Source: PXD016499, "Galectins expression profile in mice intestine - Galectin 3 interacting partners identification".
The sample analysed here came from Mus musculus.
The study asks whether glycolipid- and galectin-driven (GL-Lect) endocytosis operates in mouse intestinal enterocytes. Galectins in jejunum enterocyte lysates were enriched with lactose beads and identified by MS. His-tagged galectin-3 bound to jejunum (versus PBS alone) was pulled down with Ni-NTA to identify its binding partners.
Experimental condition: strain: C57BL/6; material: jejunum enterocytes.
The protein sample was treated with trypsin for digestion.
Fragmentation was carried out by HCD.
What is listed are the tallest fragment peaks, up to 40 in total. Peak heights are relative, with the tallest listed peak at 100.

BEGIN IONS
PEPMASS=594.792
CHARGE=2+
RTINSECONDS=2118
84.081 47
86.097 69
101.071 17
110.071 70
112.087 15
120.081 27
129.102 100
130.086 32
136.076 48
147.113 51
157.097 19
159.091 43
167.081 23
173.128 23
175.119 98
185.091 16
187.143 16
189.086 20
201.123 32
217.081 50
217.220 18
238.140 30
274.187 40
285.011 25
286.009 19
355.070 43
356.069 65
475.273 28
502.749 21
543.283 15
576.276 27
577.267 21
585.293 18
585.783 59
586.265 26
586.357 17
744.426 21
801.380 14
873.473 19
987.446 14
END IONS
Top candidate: (ac)-AAWEVDSGRR - 0.30
Fragment matches: 175.119 = y1 | 475.273 = y4 | 502.749 = y8++ | 185.091 = b2 | 801.380 = y7-NH3 | 987.446 = y8-NH3 | 167.081 = b2-H2O | 157.097 = a2 | 585.783 = precursor-H2O++ | 112.087 = imm R-NH3 | 159.091 = imm W